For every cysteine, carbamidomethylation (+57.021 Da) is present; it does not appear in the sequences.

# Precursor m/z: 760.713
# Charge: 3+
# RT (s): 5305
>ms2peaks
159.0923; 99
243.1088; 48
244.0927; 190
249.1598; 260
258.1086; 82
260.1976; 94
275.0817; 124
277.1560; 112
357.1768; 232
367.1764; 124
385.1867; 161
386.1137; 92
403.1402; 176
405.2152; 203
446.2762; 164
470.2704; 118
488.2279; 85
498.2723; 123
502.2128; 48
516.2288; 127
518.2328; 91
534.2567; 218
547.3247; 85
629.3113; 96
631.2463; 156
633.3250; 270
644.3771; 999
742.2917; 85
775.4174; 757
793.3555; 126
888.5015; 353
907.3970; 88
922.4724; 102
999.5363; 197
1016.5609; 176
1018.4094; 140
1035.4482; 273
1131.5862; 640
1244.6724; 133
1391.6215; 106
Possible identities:
1. YLQEVCNQIDQIMPTWIK picked at isotope +1 - 0.90
Monoisotopic mass: 2278.1126 Da
Matched intensity: 87%
From protein: PWWP domain-containing DNA repair factor 3B (PWWP3B, Q5H9M0)
Residues: 612-629
Protein's organism: Homo sapiens
Stretches of unproven order: Y1-L2, I17-K18
Interpreted peaks: immonium W (159.0923); NQ internal (243.1088); DQ internal (244.0927); a2 (249.1598); QE internal (258.1086); y2 (260.1976); CN internal (275.0817); b2 (277.1560); QEV internal (357.1768); PTW-H2O internal (367.1764); PTW internal (385.1867); CNQ internal (403.1402); b3 (405.2152); y3 (446.2762); PTWI internal (498.2723); MPTW internal (516.2288); b4 (534.2567); y4 (547.3247); b5 (633.3250); y5 (644.3771); y6 (775.4174); b6 (793.3555); y7 (888.5015); b7 (907.3970); y8-NH3 (999.5363); y8 (1016.5609); b8 (1035.4482); y9 (1131.5862); y10 (1244.6724); b11 (1391.6215)

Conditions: Sample source (organism): Homo sapiens. Sample details: strain: U2OS; treatment: hydroxyurea; time: 24 h; extract: His10-SUMO-2 conjugate purification (denaturing). The proteins had been digested by trypsin. Which fragmentation method? HCD.